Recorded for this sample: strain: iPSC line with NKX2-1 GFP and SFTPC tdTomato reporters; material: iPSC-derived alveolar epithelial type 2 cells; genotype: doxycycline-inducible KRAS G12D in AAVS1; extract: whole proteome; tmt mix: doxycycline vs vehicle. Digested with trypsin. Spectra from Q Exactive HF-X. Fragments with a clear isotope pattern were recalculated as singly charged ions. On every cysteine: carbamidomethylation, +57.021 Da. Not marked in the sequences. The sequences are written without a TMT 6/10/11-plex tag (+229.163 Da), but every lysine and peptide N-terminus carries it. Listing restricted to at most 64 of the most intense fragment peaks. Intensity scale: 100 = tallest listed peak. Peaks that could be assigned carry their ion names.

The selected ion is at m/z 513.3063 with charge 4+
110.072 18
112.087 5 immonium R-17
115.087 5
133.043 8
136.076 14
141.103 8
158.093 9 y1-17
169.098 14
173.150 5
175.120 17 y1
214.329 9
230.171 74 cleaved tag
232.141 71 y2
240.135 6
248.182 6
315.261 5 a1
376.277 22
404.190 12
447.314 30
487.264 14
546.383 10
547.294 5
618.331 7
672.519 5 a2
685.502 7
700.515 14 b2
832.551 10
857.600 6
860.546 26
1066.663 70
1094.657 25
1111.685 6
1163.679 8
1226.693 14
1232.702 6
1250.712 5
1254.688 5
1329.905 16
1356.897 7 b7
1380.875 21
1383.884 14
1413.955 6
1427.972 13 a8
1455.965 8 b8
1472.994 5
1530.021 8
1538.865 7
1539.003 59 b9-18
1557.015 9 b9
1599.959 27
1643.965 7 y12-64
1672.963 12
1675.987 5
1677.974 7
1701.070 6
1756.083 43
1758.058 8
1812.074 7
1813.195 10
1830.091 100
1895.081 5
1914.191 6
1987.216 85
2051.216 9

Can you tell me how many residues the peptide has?
Residue count: 13.

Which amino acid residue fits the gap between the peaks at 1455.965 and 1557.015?
Delta = 101.050; match: threonine (T) (residue mass 101.048).

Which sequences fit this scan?
IKNAGGKVTM[Oxidation]DGR
ID confidence: 99%